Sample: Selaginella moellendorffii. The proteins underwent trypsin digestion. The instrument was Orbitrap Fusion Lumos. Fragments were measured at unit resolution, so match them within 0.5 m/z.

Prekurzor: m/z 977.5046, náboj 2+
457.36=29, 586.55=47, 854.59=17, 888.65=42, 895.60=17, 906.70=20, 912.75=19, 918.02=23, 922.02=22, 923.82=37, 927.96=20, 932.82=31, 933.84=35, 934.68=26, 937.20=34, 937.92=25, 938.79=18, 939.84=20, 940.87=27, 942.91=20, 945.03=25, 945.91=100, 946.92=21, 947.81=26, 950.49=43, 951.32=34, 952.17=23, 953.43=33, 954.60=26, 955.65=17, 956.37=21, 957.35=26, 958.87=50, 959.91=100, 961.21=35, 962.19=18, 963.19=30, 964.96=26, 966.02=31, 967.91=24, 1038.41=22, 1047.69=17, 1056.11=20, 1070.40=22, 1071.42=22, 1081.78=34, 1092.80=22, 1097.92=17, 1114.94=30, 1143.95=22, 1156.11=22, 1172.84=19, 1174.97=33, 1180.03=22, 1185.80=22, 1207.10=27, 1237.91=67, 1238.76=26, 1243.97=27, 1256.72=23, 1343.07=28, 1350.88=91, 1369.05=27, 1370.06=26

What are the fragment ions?
586.55,y5
1114.94,y10
1243.97,y11
1343.07,y12
1081.78,b9
1369.05,b12
1097.92,y10-17
1237.91,b11-18
1350.88,b12-18
1238.76,b11-18 iso1
1370.06,b12 iso1

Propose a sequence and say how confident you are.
{"VM(+15.99)DHLVELQSSIPDLNK": "98%"}

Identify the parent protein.
phosphoglucomutase (alpha-D-glucose-1,6-bisphosphate-dependent) (SELMODRAFT_270074, D8TDK3), residues 464 to 480; number of other genes with the same peptide: 1.

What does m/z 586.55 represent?
The peak at m/z 586.55 is y5: the last 5 residues (PDLNK), charge 1+.

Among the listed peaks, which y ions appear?
y5, y10, y11 and y12.